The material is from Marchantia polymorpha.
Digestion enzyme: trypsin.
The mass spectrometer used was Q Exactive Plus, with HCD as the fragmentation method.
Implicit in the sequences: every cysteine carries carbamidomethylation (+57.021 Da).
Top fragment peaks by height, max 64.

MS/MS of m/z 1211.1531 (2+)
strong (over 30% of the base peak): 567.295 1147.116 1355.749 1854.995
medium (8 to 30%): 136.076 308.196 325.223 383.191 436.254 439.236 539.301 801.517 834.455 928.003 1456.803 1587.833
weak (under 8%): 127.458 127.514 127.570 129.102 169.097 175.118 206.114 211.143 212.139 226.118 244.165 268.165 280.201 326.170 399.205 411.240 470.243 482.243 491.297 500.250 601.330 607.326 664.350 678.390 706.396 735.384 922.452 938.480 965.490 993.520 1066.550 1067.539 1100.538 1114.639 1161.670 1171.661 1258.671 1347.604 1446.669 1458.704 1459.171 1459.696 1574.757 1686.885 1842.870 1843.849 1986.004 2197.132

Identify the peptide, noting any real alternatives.
GAPPLMPAVMTPSGPTDLSTVLLR (prob. 0.99)

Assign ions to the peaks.
internal AP	169.097
y1	175.118
internal PL	211.143
b3	226.118
internal PAV	268.165
internal PPL	308.196
internal MPAV	399.205
b5	436.254
internal PPLM	439.236
internal PAVMT	500.250
a6	539.301
b6	567.295
internal PPLMPA	607.326
b7	664.350
b8	735.384
y7	801.517
b9	834.455
y18++	928.003
b10	965.490
y19++	993.520
b11	1066.550
y10	1114.639
y22++	1147.116
y11	1171.661
y13	1355.749
y14	1456.803
y15	1587.833
y16	1686.885
y18	1854.995

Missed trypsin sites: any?
No, none.